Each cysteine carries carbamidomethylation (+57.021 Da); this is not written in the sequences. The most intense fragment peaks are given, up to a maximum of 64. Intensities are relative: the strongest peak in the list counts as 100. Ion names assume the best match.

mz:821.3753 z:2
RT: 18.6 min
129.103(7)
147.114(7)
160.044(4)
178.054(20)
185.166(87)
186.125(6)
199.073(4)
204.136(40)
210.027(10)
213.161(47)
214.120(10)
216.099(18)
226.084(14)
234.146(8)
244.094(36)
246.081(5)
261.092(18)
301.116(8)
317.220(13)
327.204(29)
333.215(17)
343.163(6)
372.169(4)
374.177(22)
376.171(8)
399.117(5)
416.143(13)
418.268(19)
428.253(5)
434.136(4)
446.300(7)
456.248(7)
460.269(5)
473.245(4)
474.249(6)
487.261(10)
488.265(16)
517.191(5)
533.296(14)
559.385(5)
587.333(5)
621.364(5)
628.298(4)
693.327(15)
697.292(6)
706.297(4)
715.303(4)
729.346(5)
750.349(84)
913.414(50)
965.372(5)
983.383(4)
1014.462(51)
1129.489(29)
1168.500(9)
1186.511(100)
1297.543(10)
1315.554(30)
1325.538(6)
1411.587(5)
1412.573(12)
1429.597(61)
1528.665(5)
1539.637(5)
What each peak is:
129.103  y1-H2O
147.114  y1
185.166  a2
186.125  y2-H2O
204.136  y2
213.161  b2
214.120  internal VN
216.099  internal NE-CO
226.084  internal NE-H2O
244.094  internal NE
301.116  internal NEG
317.220  y3
327.204  b3
343.163  internal VNE
416.143  internal NEGD
418.268  y4
428.253  a4
434.136  internal GCDT
456.248  b4
533.296  y5
628.298  b6
693.327  y6
706.297  y13-H2O 2+
715.303  y13 2+
729.346  b7
750.349  y7
913.414  y8
1014.462  y9
1129.489  y10
1168.500  y11-H2O
1186.511  y11
1297.543  y12-H2O
1315.554  y12
1325.538  b12
1411.587  y13-H2O
1412.573  y13-NH3
1429.597  y13
1528.665  y14
Candidate sequences:
#1 IVNEGDTYGCDTIGK, confident
Matched intensity: 80%; Bond coverage: 14 of 14; Source protein: Arginine--tRNA ligase (argS, Q1Q3W3); Protein positions: 98-112; Species: Kuenenia stuttgartiensis; Neutral mass: 1640.736 Da; Order taken from the database: none

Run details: Organism of origin: Candidatus Kuenenia stuttgartensis. The sample: run type: fraction series; strain: CSTR1; material: cell extract; extract: size exclusion fraction F17 (0.5 mL); fraction: F17. Digestion: trypsin. Mass spectrometer Orbitrap Fusion, fragmentation HCD.